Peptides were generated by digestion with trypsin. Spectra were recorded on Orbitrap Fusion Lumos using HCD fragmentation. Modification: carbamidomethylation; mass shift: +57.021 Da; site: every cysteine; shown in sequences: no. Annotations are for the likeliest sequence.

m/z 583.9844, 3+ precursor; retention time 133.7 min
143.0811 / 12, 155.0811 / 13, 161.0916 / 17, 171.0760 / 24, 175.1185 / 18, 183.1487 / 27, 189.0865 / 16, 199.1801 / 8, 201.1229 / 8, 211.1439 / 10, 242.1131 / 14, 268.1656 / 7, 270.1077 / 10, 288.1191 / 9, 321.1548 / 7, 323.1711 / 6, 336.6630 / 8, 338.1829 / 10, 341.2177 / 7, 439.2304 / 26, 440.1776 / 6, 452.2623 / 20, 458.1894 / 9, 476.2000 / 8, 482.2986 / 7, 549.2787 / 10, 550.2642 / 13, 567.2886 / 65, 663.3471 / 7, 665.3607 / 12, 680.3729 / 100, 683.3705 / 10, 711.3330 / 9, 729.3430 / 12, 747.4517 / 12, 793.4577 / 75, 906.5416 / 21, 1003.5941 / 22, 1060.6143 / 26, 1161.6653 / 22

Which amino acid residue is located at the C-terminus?
Arginine [R].

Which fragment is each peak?
155.0811: int(GP) | 161.0916: a_2 | 171.0760: b_2-H2O | 175.1185: y_1 | 183.1487: int(PI-CO) | 189.0865: b_2 | 211.1439: int(PI) | 242.1131: b_3-H2O | 268.1656: int(GPI) | 270.1077: int(ATD-H2O) | 288.1191: int(ATD) | 321.1548: y_2-NH3 | 338.1829: y_2 | 439.2304: y_3 | 458.1894: b_5-H2O | 476.2000: b_5 | 549.2787: y_4-H2O | 550.2642: y_4-NH3 | 567.2886: y_4 | 663.3471: y_5-NH3 | 680.3729: y_5 | 729.3430: b_8-H2O | 793.4577: y_6 | 906.5416: y_7 | 1003.5941: y_8 | 1060.6143: y_9 | 1161.6653: y_10

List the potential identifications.
- STATDITGPIILQTYR (secure)

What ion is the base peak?
The peak at m/z 680.3729 comes from y_5, that is, the last 5 residues (LQTYR), charge 1+.

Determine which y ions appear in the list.
y1, y2, y3, y4, y5, y6, y7, y8, y9 and y10.